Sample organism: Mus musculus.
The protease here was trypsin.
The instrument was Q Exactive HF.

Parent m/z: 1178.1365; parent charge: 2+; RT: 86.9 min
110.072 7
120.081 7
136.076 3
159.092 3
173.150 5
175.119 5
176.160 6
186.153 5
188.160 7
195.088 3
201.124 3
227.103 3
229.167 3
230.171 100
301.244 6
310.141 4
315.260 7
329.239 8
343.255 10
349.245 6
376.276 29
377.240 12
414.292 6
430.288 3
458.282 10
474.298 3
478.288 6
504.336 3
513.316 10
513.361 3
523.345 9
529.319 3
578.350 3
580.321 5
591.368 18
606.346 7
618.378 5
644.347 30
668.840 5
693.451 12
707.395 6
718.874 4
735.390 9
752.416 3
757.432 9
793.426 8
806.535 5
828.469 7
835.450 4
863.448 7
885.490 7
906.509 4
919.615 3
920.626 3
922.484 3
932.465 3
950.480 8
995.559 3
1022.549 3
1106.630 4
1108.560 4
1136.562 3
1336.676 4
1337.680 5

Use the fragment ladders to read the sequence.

With m/z 1178.1365 and charge 2+, the precursor has a neutral mass of 2354.258 Da.

y ions in order from the C-terminus, measured from water plus a proton (19.018):
y1 376.276: +357.258 = K(+229.16)
y2 504.336: +128.060 = Q
y3 591.368: +87.032 = S
y5 793.426: +202.058 = a mass that would fit A + M, or D + S
y6 906.509: +113.083 = L/I
y8 1106.630: +200.121 = a mass that would fit L/I + S, or T + V
Delta (MH+ - last y): 1248.64 = a gap, left open

b ladder as read from the N-terminus, with a proton (1.007) as the base:
b1 377.240: +376.233 = F with the terminal +229.16
b2 478.288: +101.048 = T
b3 606.346: +128.058 = Q
b4 735.390: +129.044 = E
b5 863.448: +128.058 = Q
b6 950.480: +87.032 = S
b7 1136.562: +186.082 = W
b9 1336.676: +200.114 = a mass that would fit L/I + S, or T + V

From b 1136.562, y 1106.630 and the neutral mass: 113.08 = L/I
From b 1336.676, y 1106.630 and the neutral mass: 87.03 = S
From b 1336.676, y 906.509 and the neutral mass: 113.09 = L/I

Partial sequence: [TMT6plex]-FTQEQSWLSLL(202.058 Da)SQK[TMT6plex]. Mass does not tell L from I, so L stands for either.

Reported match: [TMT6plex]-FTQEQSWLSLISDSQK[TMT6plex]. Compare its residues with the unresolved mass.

202.058 = SD (calculated 202.059)
The peptide's calculated mass is 2354.252 Da.

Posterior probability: 0.99
What each peak is: 376.276 -> y1 | 504.336 -> y2 | 591.368 -> y3 | 793.426 -> y5 | 906.509 -> y6 | 1106.630 -> y8 | 377.240 -> b1 | 478.288 -> b2 | 606.346 -> b3 | 735.390 -> b4 | 863.448 -> b5 | 950.480 -> b6 | 1136.562 -> b7 | 1336.676 -> b9 | 932.465 -> b6-H2O | 349.245 -> a1 | 578.350 -> a3 | 707.395 -> a4 | 835.450 -> a5 | 922.484 -> a6 | 1108.560 -> a7 | 120.081 -> imm F | 159.092 -> imm W | 230.171 -> whole tag | 1337.680 -> b9 iso1
Probably co-isolated: [TMT6plex]-VEADLAGHGQEVLIGLFK[TMT6plex] [z=2] - 458.282 -> b2 | 523.345 -> y2 | 529.319 -> b3 | 644.347 -> b4 | 693.451 -> y4 | 757.432 -> b5 | 806.535 -> y5 | 828.469 -> b6 | 885.490 -> b7 | 919.615 -> y6 | 1022.549 -> b8